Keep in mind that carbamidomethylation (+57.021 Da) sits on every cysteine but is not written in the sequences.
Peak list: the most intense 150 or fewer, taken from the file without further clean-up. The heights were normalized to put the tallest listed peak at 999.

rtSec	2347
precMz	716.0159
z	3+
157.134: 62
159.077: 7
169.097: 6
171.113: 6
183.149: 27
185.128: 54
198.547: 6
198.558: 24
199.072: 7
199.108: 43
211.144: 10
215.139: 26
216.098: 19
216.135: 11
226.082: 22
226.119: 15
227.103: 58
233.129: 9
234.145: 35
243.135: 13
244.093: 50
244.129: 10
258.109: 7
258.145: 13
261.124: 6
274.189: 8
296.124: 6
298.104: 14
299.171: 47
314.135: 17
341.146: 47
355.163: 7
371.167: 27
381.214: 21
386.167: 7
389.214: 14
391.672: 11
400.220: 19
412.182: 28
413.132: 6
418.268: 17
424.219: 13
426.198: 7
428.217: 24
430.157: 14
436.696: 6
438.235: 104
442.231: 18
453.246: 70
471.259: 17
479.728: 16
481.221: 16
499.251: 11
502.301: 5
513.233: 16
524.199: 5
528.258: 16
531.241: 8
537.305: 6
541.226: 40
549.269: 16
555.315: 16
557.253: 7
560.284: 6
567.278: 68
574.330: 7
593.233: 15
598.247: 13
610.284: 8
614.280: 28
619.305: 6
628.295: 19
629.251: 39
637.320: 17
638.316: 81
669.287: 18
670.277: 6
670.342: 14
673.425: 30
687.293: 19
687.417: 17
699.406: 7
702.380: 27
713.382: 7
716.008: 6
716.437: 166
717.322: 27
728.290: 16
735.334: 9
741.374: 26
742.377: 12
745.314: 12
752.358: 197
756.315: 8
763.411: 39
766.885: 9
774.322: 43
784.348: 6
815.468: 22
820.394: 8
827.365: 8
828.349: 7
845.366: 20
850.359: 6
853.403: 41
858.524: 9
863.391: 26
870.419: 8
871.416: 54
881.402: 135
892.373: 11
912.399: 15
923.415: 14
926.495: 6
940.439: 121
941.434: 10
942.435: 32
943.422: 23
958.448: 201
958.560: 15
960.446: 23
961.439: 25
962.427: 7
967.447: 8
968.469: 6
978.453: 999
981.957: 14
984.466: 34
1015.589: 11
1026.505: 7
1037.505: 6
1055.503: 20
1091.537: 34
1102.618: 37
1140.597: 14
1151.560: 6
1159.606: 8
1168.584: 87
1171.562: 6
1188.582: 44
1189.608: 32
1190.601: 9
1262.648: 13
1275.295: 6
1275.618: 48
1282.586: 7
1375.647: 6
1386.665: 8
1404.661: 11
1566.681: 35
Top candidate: LANEADKESPLPENAEGFSK, probability 0.99
Elemental formula: C92H144N24O35; Backbone bonds with an ion: 17 of 19; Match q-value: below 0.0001; Measured neutral mass: 2145.026 Da; Order not fixed by the main ion series: L1-A2, S19-K20
Annotated peaks: 157.134: a2; 183.149: int PL-CO; 185.128: b2; 199.108: int PE-CO; 211.144: int PL; 216.098: int NE-CO; 216.135: y2-H2O; 226.082: int NE-H2O; 227.103: int PE; 234.145: y2; 244.093: int NE; 244.129: int DK; 258.109: int AEG; 258.145: int KE; 296.124: int ESP-H2O; 299.171: b3; 314.135: int ESP; 341.146: int PEN; 381.214: y3; 386.167: int ANEA; 400.220: a4; 412.182: int PENA; 428.217: b4; 430.157: int NEAD; 438.235: y4; 442.231: int KESP; 471.259: a5; 479.728: b9++; 481.221: y9-NH3++; 499.251: b5; 528.258: b10++; 541.226: int PENAE; 549.269: y5-H2O; 567.278: y5; 598.247: int PENAEG; 614.280: b6; 638.316: y6; 735.334: y7-NH3; 752.358: y7; 766.885: y14++; 853.403: b8-H2O; 863.391: y8-H2O; 871.416: b8; 881.402: y8; 940.439: b9-H2O; 941.434: b9-H2O isotope; 958.448: b9; 960.446: y9-H2O; 978.453: y9; 1055.503: b10; 1091.537: y10; 1140.597: a11; 1151.560: b11-NH3; 1168.584: b11; 1171.562: y11-NH3; 1188.582: y11; 1275.618: y12; 1386.665: y13-H2O; 1404.661: y13

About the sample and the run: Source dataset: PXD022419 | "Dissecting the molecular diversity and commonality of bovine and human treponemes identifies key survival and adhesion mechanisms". Protease used: trypsin. Spectra from Q Exactive.